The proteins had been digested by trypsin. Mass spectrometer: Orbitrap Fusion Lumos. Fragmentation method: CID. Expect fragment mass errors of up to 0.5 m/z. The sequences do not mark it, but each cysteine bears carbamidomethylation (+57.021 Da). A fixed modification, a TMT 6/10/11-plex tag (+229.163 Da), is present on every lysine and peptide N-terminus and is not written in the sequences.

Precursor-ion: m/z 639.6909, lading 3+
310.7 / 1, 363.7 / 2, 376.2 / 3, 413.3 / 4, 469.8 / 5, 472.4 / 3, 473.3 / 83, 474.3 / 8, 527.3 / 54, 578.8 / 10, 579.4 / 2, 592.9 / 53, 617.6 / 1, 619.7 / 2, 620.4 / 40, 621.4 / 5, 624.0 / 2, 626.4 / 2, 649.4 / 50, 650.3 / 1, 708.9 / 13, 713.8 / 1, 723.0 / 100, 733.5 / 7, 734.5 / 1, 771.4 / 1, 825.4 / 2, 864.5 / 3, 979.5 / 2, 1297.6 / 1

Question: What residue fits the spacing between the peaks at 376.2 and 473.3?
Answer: The spacing comes out at 97.1. That corresponds to proline (P), residue mass 97.1.

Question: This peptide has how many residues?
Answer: 12 residues long.

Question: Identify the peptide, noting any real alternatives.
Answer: {"ETHEVLDMLFPK": 0.99}

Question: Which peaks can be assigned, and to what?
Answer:
* 376.2 = y1
* 413.3 = b5^2
* 469.8 = b6^2
* 473.3 = y2
* 474.3 = y2 iso1
* 527.3 = b7^2
* 579.4 = b3-H2O
* 592.9 = b8^2
* 620.4 = y3
* 621.4 = y3 iso1
* 649.4 = b9^2
* 723.0 = b10^2
* 733.5 = y4
* 734.5 = y4 iso1
* 825.4 = b5
* 864.5 = y5
* 979.5 = y6
* 1297.6 = b9

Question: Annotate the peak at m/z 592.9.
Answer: Peak at m/z 592.9, assigned b8^2: the first 8 residues (ETHEVLDM), charge 2+.

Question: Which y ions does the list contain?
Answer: y1, y2, y3, y4, y5 and y6.

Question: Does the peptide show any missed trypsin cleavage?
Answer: Count: 0.